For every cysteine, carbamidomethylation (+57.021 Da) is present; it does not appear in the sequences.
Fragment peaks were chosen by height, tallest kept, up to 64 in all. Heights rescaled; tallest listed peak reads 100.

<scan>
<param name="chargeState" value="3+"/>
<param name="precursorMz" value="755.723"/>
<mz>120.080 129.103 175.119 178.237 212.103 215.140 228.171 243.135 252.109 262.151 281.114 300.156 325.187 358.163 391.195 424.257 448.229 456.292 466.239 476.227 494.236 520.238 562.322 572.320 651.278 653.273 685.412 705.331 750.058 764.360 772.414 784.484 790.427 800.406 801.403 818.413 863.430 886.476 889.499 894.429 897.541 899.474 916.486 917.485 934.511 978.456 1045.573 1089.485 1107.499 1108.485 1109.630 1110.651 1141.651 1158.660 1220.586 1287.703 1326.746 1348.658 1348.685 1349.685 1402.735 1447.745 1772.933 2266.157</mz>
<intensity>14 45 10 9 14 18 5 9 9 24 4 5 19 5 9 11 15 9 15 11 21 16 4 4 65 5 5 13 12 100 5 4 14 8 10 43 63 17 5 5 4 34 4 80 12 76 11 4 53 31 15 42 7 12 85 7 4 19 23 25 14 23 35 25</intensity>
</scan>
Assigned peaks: 175.12 = y1 +R | 262.15 = y2 +S | 391.20 = y3 +E | 520.24 = y4 +E | 651.28 = y5 +M | 764.36 = y6 +L | 863.43 = y7 +V | 978.46 = y8 +D | 1107.50 = y9 +E | 1220.59 = y10 +L | 1348.69 = y11 +K | 1447.75 = y12 +V | 886.48 = y15++ +PNI | 243.14 = b2 +EL | 494.24 = b4 +NH | 705.33 = b6 +PN | 818.41 = b7 +I | 917.49 = b8 +V | 1045.57 = b9 +K | 1158.66 = b10 +L | 1287.70 = b11 +E | 1402.74 = b12 +D | 252.11 = y4-NH3++ | 1089.49 = y9-H2O | 772.41 = y13-NH3++ | 476.23 = b4-H2O | 800.41 = b7-H2O | 899.47 = b8-H2O | 1141.65 = b10-NH3 | 215.14 = a2 | 466.24 = a4 | 790.43 = a7 | 212.10 = internal-PN | 228.17 = internal-VK | 325.19 = internal-PNI | 358.16 = internal-LED | 424.26 = internal-PNIV | 1349.69 = y11 13C
Candidate: ELNHPNIVKLEDVLMEESR
Confidence: firm
Elemental formula: C97H161N27O33S
Theoretical neutral mass: 2264.1471 Da
Explained intensity: 74%
Bonds covered: 15 of 18
Measured neutral mass: 2264.147 Da
Order taken from the database: E1-L2, N3-H4, P5-N6

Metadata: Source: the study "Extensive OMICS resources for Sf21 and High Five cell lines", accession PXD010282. The study's record names Spodoptera frugiperda and Trichoplusia ni. The sample: strain: High Five; material: cells; extract: tryptic peptides, high pH reversed-phase prefractionated; method: MaxQuant Andromeda peak list, HCD FTMS. Proteolytic enzyme: trypsin. These are deconvoluted peaks, so an ion of higher charge, the precursor included, can appear at its 1+ m/z.